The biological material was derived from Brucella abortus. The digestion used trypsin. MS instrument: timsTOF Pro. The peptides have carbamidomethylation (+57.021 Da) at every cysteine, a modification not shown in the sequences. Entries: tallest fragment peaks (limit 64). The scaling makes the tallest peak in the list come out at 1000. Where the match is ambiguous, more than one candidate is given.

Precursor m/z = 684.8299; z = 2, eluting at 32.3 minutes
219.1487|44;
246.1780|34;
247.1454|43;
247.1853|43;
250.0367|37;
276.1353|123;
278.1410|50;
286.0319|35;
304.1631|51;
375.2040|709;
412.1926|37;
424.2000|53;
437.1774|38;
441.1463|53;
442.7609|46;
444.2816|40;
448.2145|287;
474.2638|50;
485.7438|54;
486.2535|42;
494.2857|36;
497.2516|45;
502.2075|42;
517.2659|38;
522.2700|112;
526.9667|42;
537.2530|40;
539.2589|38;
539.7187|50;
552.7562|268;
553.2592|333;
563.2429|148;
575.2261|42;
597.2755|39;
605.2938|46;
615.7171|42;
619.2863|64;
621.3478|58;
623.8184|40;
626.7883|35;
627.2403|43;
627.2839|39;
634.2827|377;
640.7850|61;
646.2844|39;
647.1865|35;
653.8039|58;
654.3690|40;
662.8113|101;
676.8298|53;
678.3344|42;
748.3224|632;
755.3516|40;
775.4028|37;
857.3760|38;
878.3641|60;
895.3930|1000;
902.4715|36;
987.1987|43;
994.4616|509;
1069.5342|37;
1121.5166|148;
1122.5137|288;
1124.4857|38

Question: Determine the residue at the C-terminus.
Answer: Arginine, symbol R.

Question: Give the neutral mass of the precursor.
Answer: It is 1367.645 Da, since (m/z − 1.00728) × 2 gives that value.

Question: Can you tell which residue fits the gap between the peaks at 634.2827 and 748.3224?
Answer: Spacing 114.0397 -> asparagine (N), residue mass 114.0429.

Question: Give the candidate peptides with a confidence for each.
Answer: VFQVFNADGSER
ID confidence: 99%

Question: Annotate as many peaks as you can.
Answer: 304.16 y2; 448.21 y4; 563.24 y5; 634.28 y6; 748.32 y7; 895.39 y8; 994.46 y9; 1122.51 y10; 247.15 b2; 375.20 b3; 621.35 b5; 878.36 y8-NH3; 552.76 y10-H2O++; 553.26 y10-NH3++; 626.79 y11-NH3++; 219.15 a2; 276.14 internal FQ; 522.27 internal FQVF; 627.28 y11-NH3++ iso1

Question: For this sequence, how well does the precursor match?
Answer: Theoretical m/z = 684.8308, thus error = -1.3 ppm.

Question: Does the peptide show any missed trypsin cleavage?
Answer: Count: 0.

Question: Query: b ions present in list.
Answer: b2, b3 and b5.

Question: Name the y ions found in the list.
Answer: y2, y4, y5, y6, y7, y8, y9 and y10.